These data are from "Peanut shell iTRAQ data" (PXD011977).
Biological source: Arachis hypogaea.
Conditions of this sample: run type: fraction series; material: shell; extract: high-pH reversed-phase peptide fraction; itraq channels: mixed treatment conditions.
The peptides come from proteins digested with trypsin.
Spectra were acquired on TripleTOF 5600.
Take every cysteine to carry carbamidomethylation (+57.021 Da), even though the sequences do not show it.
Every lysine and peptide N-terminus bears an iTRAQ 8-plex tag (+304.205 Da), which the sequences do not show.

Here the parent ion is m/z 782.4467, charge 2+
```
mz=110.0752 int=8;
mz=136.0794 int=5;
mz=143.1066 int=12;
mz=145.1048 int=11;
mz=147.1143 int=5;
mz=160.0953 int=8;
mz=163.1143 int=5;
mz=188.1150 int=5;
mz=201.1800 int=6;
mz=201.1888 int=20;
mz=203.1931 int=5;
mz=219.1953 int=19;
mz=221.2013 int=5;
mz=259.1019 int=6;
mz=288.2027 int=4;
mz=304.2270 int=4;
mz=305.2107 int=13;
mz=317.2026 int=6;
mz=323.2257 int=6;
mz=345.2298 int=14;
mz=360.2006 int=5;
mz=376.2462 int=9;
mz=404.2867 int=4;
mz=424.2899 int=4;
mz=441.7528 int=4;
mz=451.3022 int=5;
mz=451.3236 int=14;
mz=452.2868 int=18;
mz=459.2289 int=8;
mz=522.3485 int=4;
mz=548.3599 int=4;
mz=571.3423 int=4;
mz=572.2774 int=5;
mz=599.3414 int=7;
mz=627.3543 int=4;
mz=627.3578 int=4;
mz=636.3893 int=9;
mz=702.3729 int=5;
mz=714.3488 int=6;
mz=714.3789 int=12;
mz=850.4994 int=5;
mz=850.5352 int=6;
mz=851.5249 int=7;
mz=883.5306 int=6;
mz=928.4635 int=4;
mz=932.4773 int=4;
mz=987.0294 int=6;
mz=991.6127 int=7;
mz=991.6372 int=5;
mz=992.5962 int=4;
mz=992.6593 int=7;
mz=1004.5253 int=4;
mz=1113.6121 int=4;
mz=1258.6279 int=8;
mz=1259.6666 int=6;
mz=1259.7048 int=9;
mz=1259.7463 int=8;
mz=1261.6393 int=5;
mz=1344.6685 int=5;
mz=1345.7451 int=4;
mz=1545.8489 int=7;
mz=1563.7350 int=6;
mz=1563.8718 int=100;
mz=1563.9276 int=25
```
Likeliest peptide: FFN[Deamidated]TLNAK
Posterior probability: 75%
Alternatives: anything else 25%
Measured neutral mass: 1562.879 Da
Marked peaks: a1 (424.2899) | y1 (451.3236) | b1 (452.2868) | y2 (522.3485) | b2 (599.3414) | y3 (636.3893) | b3 (714.3789) | y5 (850.5352)